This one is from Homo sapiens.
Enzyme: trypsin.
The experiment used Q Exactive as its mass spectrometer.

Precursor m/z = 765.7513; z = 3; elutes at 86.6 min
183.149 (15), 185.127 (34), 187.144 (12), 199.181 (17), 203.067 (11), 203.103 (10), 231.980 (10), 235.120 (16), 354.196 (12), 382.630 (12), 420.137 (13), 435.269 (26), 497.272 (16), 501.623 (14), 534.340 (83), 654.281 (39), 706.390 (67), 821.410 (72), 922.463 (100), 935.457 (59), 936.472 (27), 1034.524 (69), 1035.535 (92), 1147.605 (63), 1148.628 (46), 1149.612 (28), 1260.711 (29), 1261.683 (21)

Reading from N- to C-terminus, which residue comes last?
R, that is, arginine.

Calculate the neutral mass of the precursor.
Result 2294.232 Da; calc: (m/z − 1.00728) × 3.

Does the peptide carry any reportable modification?
Yes, list a heavy SILAC label on R21.

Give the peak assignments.
185.127 [y1], 203.067 [b2], 235.120 [int. HP], 435.269 [y3], 534.340 [y4], 654.281 [b6], 706.390 [y6], 821.410 [y7], 922.463 [y8], 935.457 [b9], 1034.524 [b10], 1035.535 [y9], 1147.605 [b11], 1148.628 [y10], 1260.711 [b12]

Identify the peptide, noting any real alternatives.
DSSQVHPLAVLLLTDGDVHIR(+10.01)
Reliability: 99%